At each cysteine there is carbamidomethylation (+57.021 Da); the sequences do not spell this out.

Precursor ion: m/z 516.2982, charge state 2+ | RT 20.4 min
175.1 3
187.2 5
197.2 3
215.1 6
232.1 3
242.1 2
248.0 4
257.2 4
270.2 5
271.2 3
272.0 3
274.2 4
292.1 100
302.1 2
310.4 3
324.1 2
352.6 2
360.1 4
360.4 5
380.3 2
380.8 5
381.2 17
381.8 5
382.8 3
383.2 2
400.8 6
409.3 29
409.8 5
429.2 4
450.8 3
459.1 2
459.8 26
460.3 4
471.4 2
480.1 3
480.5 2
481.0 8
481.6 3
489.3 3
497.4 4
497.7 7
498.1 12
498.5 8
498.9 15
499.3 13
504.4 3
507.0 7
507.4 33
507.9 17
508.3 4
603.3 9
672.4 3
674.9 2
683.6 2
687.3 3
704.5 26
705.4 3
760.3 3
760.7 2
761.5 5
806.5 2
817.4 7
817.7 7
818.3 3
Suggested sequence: ITITNEKGR
Confidence: 99%
Matched intensity: 31%; Bond coverage: 8 of 8; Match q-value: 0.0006; Neutral mass: 1030.582 Da
Annotation: 175.1 y1 | 187.2 a2 | 197.2 b2-H2O | 232.1 y2 | 360.4 y3 | 409.3 y7^2 | 459.8 y8^2 | 471.4 y4-H2O | 489.3 y4 | 507.4 p-H2O^2 | 603.3 y5 | 672.4 b6 | 704.5 y6 | 705.4 y6 M+1

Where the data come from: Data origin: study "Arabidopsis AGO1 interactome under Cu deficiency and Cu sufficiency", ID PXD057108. The sample comes from Arabidopsis thaliana. Seedlings grown 12 days on Cu-sufficient or Cu-deficient plates; TST-AGO1 complexes purified on Strep-Tactin XT; short SDS-PAGE, in-gel trypsin digestion, C18 desalting; nanoLC C18 60 min gradient, Orbitrap Fusion positive DDA Top50 with CID ion-trap MS/MS. Sample conditions: strain: Col-0; material: seedlings; time: 12 days growth; extract: Strep-Tactin affinity purification of TST-AGO1 complexes. The digesting enzyme was trypsin. Precursors were fragmented using CID; instrument: Orbitrap Fusion. MS2 resolution: low (0.5 m/z tolerance).